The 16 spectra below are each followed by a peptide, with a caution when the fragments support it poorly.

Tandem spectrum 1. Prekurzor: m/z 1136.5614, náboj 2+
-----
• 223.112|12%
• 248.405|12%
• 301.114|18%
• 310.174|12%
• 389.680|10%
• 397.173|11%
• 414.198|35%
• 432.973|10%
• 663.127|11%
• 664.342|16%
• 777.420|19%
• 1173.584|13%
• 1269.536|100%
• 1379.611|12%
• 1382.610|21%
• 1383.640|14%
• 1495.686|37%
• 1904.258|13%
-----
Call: [+43.0058]-AADIIHILIPDMEQEETYK
Reliability: 40%
Precursor neutral mass: 2271.108 Da
Peak annotations: 1269.536 -> y10; 1495.686 -> y12; 414.198 -> b4; 1382.610 -> y11; 777.420 -> b7; 301.114 -> b3; 664.342 -> b6; 310.174 -> y2

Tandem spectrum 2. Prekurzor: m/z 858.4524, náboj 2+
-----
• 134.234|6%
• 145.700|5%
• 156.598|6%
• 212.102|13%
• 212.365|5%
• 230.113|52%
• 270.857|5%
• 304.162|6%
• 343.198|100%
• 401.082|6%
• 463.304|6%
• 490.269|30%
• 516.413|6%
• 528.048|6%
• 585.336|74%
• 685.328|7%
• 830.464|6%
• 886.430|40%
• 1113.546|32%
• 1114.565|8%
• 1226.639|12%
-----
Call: [+43.0058]-SVLFLNLADDPAIER
Reliability: 90%
Backbone bonds with an ion: 7 of 14
Source protein: A-type ATP synthase subunit B (atpB, A0A060HSU8)
Precursor neutral mass: 1714.890 Da
Peak annotations: 343.198 -> b3; 585.336 -> y5; 230.113 -> b2; 886.430 -> y8; 1113.546 -> y10; 490.269 -> b4; 212.102 -> b2-H2O; 1226.639 -> y11; 304.162 -> y2

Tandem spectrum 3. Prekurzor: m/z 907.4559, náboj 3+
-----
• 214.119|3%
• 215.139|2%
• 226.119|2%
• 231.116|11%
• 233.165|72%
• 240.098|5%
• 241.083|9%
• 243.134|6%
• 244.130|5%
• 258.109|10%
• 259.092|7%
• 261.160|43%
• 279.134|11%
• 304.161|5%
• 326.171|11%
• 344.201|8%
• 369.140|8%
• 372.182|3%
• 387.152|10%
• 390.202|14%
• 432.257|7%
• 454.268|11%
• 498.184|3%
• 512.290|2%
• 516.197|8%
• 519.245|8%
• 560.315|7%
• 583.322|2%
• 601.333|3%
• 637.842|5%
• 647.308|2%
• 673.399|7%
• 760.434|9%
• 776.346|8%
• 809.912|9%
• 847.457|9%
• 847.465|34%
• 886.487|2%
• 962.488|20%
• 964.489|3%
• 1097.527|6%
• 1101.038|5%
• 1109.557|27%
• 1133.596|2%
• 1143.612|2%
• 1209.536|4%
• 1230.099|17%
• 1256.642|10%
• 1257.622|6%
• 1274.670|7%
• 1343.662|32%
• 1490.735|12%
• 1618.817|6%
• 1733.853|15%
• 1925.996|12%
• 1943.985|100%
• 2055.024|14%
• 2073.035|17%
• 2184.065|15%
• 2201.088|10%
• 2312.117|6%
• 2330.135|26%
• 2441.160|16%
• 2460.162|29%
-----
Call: FLEEQEPIDKFSFFDSSLQKER with an M+1 precursor
Reliability: 90%
Backbone bonds with an ion: 18 of 21
Source protein: Putative thymidylate synthase ThyX (thyX, A0A060HC10)
Precursor neutral mass: 2719.346 Da (M+1 peak)
Peak annotations: 1943.985 -> y16; 233.165 -> a2; 261.160 -> b2; 847.465 -> y7; 1343.662 -> y11; 1109.557 -> y9; 2330.135 -> y19; 962.488 -> y8; 1230.099 -> y20++; 2073.035 -> y17; 2441.160 -> y20-H2O; 1733.853 -> y14; 2184.065 -> y18-NH3; 390.202 -> b3; 2055.024 -> y17-H2O; 1925.996 -> y16-H2O; 1490.735 -> y12; 454.268 -> internal-PIDK; 326.171 -> internal-PID; 387.152 -> internal-EEQ; 1256.642 -> y10; 258.109 -> internal-EQ; 2201.088 -> y18; 241.083 -> internal-EE-H2O; 760.434 -> y6; 809.912 -> y13++; 776.346 -> b6; 519.245 -> b4; 369.140 -> internal-EEQ-H2O; 516.197 -> internal-EEQE; 673.399 -> y5; 259.092 -> internal-EE; 432.257 -> y3; 560.315 -> y4; 2312.117 -> y19-H2O; 243.134 -> internal-LE; 1618.817 -> y13; 240.098 -> internal-EQ-H2O; 1101.038 -> y18++; 244.130 -> internal-DK; 304.161 -> y2; 601.333 -> internal-PIDKF; 647.308 -> b5; 215.139 -> internal-LE-CO

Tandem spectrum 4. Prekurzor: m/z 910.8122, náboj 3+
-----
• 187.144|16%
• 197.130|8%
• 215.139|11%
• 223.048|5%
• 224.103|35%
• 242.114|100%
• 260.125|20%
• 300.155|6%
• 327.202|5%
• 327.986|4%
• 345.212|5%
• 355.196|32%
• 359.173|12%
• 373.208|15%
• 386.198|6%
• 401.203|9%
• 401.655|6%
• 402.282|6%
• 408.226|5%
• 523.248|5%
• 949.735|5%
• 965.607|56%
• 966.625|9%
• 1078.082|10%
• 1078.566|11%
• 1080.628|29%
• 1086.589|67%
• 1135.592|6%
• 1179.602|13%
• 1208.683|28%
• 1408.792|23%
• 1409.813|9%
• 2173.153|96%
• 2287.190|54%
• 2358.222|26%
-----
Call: ASTLADPFNYEITVQN[+0.9840]GKQHIVKR
Reliability: 90%
Backbone bonds with an ion: 9 of 23
Source protein: Uncharacterized protein (NVIE_023740, A0A060HN80)
Precursor neutral mass: 2729.415 Da
Peak annotations: 242.114 -> b3-H2O; 1086.589 -> y18++; 965.607 -> y8; 2287.190 -> y19; 355.196 -> b4-H2O; 1080.628 -> y9; 1208.683 -> y10; 2358.222 -> y20; 1408.792 -> y12; 260.125 -> b3; 187.144 -> internal-TL-CO; 373.208 -> b4; 1179.602 -> y20++; 359.173 -> internal-PFN; 215.139 -> internal-TL; 1078.082 -> y18-NH3++; 401.203 -> internal-TLAD; 197.130 -> internal-TL-H2O; 300.155 -> internal-LAD; 402.282 -> y3; 1135.592 -> y19-NH3++; 345.212 -> a4

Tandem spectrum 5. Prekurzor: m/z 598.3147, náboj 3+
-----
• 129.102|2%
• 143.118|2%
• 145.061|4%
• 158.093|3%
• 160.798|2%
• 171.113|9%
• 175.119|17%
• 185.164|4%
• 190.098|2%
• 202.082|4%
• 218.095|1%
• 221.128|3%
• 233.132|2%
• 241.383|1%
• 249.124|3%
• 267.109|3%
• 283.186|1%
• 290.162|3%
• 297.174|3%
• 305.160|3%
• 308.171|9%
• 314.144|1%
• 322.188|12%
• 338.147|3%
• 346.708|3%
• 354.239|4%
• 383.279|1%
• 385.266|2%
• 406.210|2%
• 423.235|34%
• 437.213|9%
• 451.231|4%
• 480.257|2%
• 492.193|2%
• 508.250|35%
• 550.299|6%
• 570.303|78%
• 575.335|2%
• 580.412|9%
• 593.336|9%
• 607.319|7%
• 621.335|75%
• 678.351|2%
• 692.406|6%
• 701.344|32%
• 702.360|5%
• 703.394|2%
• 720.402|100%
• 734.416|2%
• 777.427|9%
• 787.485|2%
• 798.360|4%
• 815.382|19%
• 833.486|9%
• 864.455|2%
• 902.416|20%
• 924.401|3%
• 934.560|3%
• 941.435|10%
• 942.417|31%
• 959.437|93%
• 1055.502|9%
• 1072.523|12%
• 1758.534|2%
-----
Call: GLHEALVIGSNMFTFR with an M+1 precursor
Reliability: 99%
Backbone bonds with an ion: 14 of 15
Source protein: Putative UspA domain protein (NVIE_028660, A0A060HUN3)
Precursor neutral mass: 1791.922 Da (M+1 peak)
Peak annotations: 720.402 -> b7; 959.437 -> y8; 570.303 -> y4; 621.335 -> b6; 508.250 -> b5; 423.235 -> y3; 701.344 -> y5; 942.417 -> y8-NH3; 902.416 -> y7; 815.382 -> y6; 175.119 -> y1; 1072.523 -> y9; 322.188 -> y2; 941.435 -> y8-H2O; 593.336 -> a6; 833.486 -> b8; 1055.502 -> y9-NH3; 171.113 -> b2; 437.213 -> b4; 308.171 -> b3; 692.406 -> a7; 451.231 -> internal-LHEA; 202.082 -> internal-SN; 145.061 -> internal-GS; 798.360 -> y6-NH3; 267.109 -> internal-HE; 221.128 -> internal-FT-CO; 338.147 -> internal-HEA; 290.162 -> b3-H2O; 249.124 -> internal-FT; 158.093 -> y1-NH3; 305.160 -> y2-NH3; 406.210 -> y3-NH3; 143.118 -> a2; 480.257 -> a5

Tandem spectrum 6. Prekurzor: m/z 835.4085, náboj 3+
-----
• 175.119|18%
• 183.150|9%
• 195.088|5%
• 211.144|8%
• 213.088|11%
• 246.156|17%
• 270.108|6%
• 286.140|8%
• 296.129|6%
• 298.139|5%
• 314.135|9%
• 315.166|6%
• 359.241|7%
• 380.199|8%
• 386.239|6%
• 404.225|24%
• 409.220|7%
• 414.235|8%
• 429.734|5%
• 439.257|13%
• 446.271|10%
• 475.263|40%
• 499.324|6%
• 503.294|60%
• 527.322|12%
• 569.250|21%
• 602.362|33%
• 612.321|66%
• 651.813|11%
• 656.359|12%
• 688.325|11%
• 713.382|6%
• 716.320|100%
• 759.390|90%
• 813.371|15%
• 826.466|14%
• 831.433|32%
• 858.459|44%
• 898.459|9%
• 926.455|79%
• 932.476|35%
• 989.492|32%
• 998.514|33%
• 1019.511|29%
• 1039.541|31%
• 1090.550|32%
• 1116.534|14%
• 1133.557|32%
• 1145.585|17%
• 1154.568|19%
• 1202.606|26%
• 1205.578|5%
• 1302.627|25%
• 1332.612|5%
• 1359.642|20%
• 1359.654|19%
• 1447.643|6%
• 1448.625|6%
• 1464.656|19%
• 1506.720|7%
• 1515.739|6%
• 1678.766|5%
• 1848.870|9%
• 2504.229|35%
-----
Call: HGTIC[+57.0215]FPLIDSENSTNDVGSIAR with an M+1 precursor
Reliability: 90%
Backbone bonds with an ion: 18 of 22
Source protein: Geranylgeranylglyceryl phosphate synthase (NVIE_020530, A0A060HLD8)
Precursor neutral mass: 2503.204 Da (M+1 peak)
Peak annotations: 716.320 -> b6; 926.455 -> b8; 503.294 -> y5; 932.476 -> y9; 602.362 -> y6; 831.433 -> y8; 1133.557 -> y11; 1039.541 -> b9; 1019.511 -> y10; 569.250 -> b5; 1464.656 -> y14; 1154.568 -> b10; 175.119 -> y1; 246.156 -> y2; 813.371 -> b7; 1116.534 -> y11-NH3; 439.257 -> internal-PLID; 688.325 -> a6; 446.271 -> y4; 898.459 -> a8; 183.150 -> internal-PL-CO; 211.144 -> internal-PL; 409.220 -> b4; 359.241 -> y3; 195.088 -> b2; 1332.612 -> y13-NH3
Looks chimeric with: KGEVIEGLGDFGPDTMVFHAGTAR (3+, m/z 835.41): 315.166 -> b3; 404.225 -> y4; 414.235 -> b4; 475.263 -> y5; 527.322 -> b5; 612.321 -> y6; 656.359 -> b6; 713.382 -> b7; 759.390 -> y7; 826.466 -> b8; 858.459 -> y8; 989.492 -> y9; 998.514 -> b10; 1090.550 -> y10; 1145.585 -> b11; 1202.606 -> b12; 1205.578 -> y11; 1302.627 -> y12; 1359.642 -> y13; 1506.720 -> y14; 1515.739 -> b15; 1678.766 -> y16; 1848.870 -> y18

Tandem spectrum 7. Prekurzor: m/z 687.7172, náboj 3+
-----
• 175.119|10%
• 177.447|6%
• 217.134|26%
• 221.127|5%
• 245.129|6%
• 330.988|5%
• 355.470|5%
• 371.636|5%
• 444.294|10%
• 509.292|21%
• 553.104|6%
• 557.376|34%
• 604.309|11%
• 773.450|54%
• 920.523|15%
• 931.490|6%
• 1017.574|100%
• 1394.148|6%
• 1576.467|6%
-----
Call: FTAANVLVDLPFSEIVK[+42.0106]R
Reliability: 40%
Precursor neutral mass: 2060.130 Da
Peak annotations: 1017.574 -> y8; 773.450 -> y6; 557.376 -> y4; 217.134 -> internal-PF-CO; 509.292 -> y8++; 920.523 -> y7; 604.309 -> b6; 175.119 -> y1; 444.294 -> y3; 931.490 -> b9; 245.129 -> internal-PF; 221.127 -> a2

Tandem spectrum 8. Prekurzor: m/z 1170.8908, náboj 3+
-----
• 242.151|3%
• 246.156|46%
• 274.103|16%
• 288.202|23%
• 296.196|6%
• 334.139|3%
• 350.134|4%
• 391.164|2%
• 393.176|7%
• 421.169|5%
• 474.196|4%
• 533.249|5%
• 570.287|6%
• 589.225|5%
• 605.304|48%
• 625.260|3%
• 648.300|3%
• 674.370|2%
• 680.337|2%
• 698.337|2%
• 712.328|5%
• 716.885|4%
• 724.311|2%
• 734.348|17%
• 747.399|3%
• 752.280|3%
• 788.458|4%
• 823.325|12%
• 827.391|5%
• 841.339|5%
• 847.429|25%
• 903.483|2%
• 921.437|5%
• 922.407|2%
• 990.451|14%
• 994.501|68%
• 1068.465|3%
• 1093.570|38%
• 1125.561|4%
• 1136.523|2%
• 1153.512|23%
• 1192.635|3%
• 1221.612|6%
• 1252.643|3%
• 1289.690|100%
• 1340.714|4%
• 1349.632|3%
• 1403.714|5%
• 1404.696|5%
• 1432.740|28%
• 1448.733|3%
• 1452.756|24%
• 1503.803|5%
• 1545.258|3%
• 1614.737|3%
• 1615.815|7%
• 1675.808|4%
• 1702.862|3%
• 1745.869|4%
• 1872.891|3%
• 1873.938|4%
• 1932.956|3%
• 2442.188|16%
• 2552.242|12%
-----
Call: SEGFADYAVQPESQKQEYYPVVFIEPFDAR with an M+1 precursor
Reliability: 99%
Backbone bonds with an ion: 14 of 29
Source protein: histidine kinase (NVIE_001570, A0A060HME2)
Precursor neutral mass: 3509.651 Da (M+1 peak)
Peak annotations: 1289.690 -> y11; 994.501 -> y8; 605.304 -> y5; 246.156 -> y2; 1093.570 -> y9; 847.429 -> y7; 1452.756 -> y12; 734.348 -> y6; 274.103 -> b3; 2442.188 -> y20; 2552.242 -> y21-H2O; 823.325 -> b8-H2O; 393.176 -> a4; 1615.815 -> y13; 570.287 -> internal-PESQK; 296.196 -> internal-PVV; 1221.612 -> y20++; 421.169 -> b4; 841.339 -> b8; 589.225 -> b6-H2O; 350.134 -> internal-ADY; 474.196 -> b5-H2O; 334.139 -> internal-EGF; 1192.635 -> y10; 1545.258 -> y26++; 752.280 -> b7-H2O; 1068.465 -> b10; 391.164 -> internal-GFAD

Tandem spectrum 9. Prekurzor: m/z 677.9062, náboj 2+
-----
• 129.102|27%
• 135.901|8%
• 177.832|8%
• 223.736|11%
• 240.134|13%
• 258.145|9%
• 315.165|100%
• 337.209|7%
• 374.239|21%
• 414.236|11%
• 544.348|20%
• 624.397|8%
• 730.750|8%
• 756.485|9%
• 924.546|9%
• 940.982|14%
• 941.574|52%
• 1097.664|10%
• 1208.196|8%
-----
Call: [+43.0058]-TLGVGQIVVALNK
Reliability: 90%
Backbone bonds with an ion: 6 of 12
Source protein: Elongation factor 1-alpha (ef1a, A0A060HQ54)
Precursor neutral mass: 1353.798 Da
Peak annotations: 315.165 -> b3; 941.574 -> y9; 129.102 -> y1-H2O; 374.239 -> y3; 544.348 -> y5; 240.134 -> b2-H2O; 414.236 -> b4; 1097.664 -> y11; 756.485 -> y7; 258.145 -> b2; 924.546 -> y9-NH3

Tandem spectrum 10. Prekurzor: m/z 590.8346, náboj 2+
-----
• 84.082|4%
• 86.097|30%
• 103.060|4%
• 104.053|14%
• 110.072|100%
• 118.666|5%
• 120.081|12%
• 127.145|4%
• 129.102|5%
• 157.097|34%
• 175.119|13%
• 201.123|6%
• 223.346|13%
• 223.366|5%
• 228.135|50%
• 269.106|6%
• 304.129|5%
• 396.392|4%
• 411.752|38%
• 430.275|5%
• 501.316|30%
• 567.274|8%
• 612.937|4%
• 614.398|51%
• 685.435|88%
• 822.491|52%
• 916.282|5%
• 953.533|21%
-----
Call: [+43.0058]-LAMHAIAAAIR
Reliability: 90%
Backbone bonds with an ion: 8 of 10
Source protein: Proteasome subunit beta (psmB2, A0A060HI51)
Precursor neutral mass: 1179.655 Da
Peak annotations: 110.072 -> H immonium; 685.435 -> y7; 822.491 -> y8; 614.398 -> y6; 228.135 -> b2; 411.752 -> y8++; 157.097 -> b1; 501.316 -> y5; 86.097 -> L/I immonium; 953.533 -> y9; 104.053 -> M immonium; 175.119 -> y1; 567.274 -> b5; 269.106 -> internal-MH; 129.102 -> a1; 430.275 -> y4

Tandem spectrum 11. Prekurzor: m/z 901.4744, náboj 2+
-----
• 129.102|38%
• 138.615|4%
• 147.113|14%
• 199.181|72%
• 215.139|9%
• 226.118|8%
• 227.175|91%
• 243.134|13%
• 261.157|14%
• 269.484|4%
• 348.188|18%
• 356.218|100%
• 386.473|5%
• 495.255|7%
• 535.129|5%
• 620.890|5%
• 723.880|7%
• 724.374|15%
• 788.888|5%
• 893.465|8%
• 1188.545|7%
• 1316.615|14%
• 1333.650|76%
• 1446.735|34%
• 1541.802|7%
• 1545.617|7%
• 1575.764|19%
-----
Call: ILEIGQN[-17.0265]GIRTEFSNK
Reliability: 30%
Other possibilities: ILEIGQ[-17.0265]NGIRTEFSNK, 5%
Positional isomers that this scan does not fully resolve.
Precursor neutral mass: 1800.934 Da
Peak annotations for the leading candidate: 356.218 -> b3; 227.175 -> b2; 1333.650 -> y12; 199.181 -> a2; 129.102 -> y1-H2O; 1446.735 -> y13; 1575.764 -> y14; 348.188 -> y3; 147.113 -> y1; 1316.615 -> y12-NH3; 261.157 -> y2; 243.134 -> internal-LE; 215.139 -> internal-LE-CO; 723.880 -> y13++; 495.255 -> y4; 1541.802 -> b14

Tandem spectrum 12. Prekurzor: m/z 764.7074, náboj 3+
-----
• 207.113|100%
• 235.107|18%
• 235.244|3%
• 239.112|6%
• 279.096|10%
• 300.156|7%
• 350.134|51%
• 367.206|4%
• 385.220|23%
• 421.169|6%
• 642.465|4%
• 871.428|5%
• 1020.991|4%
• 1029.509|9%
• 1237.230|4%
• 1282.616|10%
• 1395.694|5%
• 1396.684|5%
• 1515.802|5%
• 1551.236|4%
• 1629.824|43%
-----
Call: AYDALEPHIDATTMQIHHTK
Reliability: 90%
Backbone bonds with an ion: 7 of 19
Source protein: Superoxide dismutase (sodA, A0A060HP82)
Precursor neutral mass: 2291.100 Da
Cleavage: one end was not made by the enzyme
Peak annotations: 207.113 -> a2; 350.134 -> b3; 1629.824 -> y14; 385.220 -> y3; 235.107 -> b2; 1282.616 -> y11; 279.096 -> internal-YD; 1029.509 -> y18++; 300.156 -> internal-DAL; 421.169 -> b4; 239.112 -> internal-HT; 871.428 -> y15-NH3++; 1395.694 -> y12; 1020.991 -> y18-NH3++; 367.206 -> y3-H2O

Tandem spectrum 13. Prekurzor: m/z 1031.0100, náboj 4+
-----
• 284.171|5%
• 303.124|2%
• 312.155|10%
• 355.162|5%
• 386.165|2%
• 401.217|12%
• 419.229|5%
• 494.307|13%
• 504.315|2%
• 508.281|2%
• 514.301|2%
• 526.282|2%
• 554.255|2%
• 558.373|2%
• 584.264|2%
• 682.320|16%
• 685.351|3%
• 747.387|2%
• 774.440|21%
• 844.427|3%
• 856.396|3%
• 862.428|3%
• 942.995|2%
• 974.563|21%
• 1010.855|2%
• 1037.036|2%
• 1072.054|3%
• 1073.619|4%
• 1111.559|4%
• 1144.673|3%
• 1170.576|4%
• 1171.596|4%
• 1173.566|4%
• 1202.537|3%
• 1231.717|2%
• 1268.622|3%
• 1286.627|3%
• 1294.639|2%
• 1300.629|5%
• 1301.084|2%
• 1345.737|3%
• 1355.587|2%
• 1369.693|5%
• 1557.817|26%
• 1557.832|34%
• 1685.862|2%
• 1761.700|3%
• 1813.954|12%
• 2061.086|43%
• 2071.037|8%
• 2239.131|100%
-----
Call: IFGTIN[+0.9840]NTPVDLTFSC[+57.0215]TPAGEAGAQPDNSAVTVSEGVVRK
Reliability: 45%
Other possibilities: IFGTINN[+0.9840]TPVDLTFSC[+57.0215]TPAGEAGAQPDNSAVTVSEGVVRK, 40%
Positional isomers that this scan does not fully resolve.
Source protein: Uncharacterized protein (NVIE_1457, A0A060HQ44)
Precursor neutral mass: 4120.011 Da
Peak annotations for the leading candidate: 2239.131 -> y23; 1557.817 -> y15; 974.563 -> y9; 774.440 -> y7; 401.217 -> b4-H2O; 1813.954 -> y18; 312.155 -> internal-PVD; 2071.037 -> y21; 1369.693 -> b13-H2O; 355.162 -> internal-PAGE; 419.229 -> b4; 1173.566 -> b11; 1111.559 -> y23-NH3++; 1073.619 -> y10; 1170.576 -> y24++; 844.427 -> b8-H2O; 862.428 -> b8; 1345.737 -> y13; 1144.673 -> y11; 1268.622 -> y37+++; 558.373 -> y5; 514.301 -> b5-H2O; 1685.862 -> y16; 1231.717 -> y12; 942.995 -> y19++; 584.264 -> internal-PDNSAV

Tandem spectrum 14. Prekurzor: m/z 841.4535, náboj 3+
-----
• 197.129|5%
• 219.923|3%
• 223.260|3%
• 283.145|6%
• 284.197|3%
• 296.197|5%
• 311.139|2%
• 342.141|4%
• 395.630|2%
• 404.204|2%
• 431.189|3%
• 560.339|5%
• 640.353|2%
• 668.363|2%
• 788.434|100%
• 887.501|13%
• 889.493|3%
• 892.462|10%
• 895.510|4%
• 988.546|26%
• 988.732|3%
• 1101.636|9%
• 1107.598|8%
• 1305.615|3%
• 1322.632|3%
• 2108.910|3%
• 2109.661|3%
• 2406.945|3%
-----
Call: FYNSPVALGSGASAVLTVPMTALGAK
Reliability: 90%
Backbone bonds with an ion: 8 of 25
Source protein: Ammonia-monooxygenase subunit A (amoA, F4N9Y5)
Precursor neutral mass: 2521.339 Da
Peak annotations: 788.434 -> y8; 988.546 -> y10; 887.501 -> y9; 892.462 -> b8; 1101.636 -> y11; 283.145 -> a2; 197.129 -> internal-PV; 560.339 -> y6; 284.197 -> internal-VAL; 1322.632 -> b14; 1305.615 -> b14-NH3; 311.139 -> b2

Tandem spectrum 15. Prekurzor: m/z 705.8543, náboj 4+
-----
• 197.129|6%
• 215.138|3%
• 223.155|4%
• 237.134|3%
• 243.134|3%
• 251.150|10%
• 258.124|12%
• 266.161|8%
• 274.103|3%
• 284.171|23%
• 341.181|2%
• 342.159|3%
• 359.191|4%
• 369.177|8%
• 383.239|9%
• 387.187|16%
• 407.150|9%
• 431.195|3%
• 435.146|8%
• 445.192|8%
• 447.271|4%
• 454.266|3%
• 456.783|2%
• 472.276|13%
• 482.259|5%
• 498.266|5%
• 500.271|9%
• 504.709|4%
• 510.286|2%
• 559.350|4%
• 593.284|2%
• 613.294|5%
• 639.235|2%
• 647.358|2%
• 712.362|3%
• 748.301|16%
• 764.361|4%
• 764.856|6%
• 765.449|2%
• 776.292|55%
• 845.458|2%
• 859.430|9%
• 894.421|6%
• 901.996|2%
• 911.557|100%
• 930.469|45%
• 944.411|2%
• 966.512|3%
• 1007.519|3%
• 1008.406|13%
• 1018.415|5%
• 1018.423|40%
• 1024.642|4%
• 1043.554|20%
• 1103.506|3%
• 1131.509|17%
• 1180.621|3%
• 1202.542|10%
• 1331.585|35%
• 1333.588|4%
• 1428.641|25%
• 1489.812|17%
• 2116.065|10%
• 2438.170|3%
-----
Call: C[+39.9949]PGHFGHIELAEPVLHIAFVDDVHK
Reliability: 70%
Precursor neutral mass: 2819.388 Da
Peak annotations: 776.292 -> b7; 930.469 -> y8; 1018.423 -> b9; 1331.585 -> b12; 1428.641 -> b13; 284.171 -> y2; 1043.554 -> y9; 1131.509 -> b10; 1489.812 -> y13; 748.301 -> a7; 251.150 -> internal-HI; 1202.542 -> b11; 407.150 -> a4; 859.430 -> y7; 383.239 -> y3; 435.146 -> b4; 445.192 -> b8++; 266.161 -> y2-H2O; 197.129 -> internal-PV; 764.856 -> b14++ isotope; 498.266 -> y4; 613.294 -> y5; 447.271 -> internal-PVLH; 764.361 -> b14++; 223.155 -> internal-HI-CO; 712.362 -> y6; 2438.170 -> b22; 215.138 -> internal-IE-CO; 1180.621 -> y10; 237.134 -> internal-VH; 1103.506 -> a10; 243.134 -> internal-IE; 342.159 -> internal-GHF; 966.512 -> y17++; 593.284 -> b16+++; 639.235 -> b6; 845.458 -> y15++; 647.358 -> y11++; 901.996 -> y16++

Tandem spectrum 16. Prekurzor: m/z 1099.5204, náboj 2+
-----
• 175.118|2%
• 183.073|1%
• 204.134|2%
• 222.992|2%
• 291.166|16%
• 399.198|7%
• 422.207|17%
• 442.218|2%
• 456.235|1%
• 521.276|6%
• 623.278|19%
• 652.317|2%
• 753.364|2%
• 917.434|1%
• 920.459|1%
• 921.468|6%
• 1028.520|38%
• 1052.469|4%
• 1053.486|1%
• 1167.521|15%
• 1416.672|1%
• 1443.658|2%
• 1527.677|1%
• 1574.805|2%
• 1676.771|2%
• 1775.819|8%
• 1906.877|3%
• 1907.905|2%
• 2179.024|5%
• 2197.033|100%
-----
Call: SRYTDKETADIYTMVMSGK with an M+2 precursor
Reliability: 90%
Backbone bonds with an ion: 8 of 18
Source protein: Putative [LysW]-aminoadipate/[LysW]-glutamate kinase (argB, A0A060HQX8)
Precursor neutral mass: 2197.026 Da (M+2 peak)
Peak annotations: 623.278 -> b5; 422.207 -> y4; 291.166 -> y3; 1167.521 -> b10; 521.276 -> y5; 204.134 -> y2; 753.364 -> y7; 652.317 -> y6

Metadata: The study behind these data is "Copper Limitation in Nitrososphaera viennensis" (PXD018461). Derived from Nitrososphaera viennensis EN76. The study examines how the soil ammonia-oxidizing archaeon Nitrososphaera viennensis responds to copper limitation induced by the chelator TETA. Transcriptomics compared copper-limited and copper-replete cultures. Proteomics covered only two copper-limited cultures harvested on day 13, with no control proteomes. The proteins were cleaved with trypsin. Mass spectrometer: Q Exactive Plus. These are deconvoluted peaks, so an ion of higher charge, the precursor included, can appear at its 1+ m/z.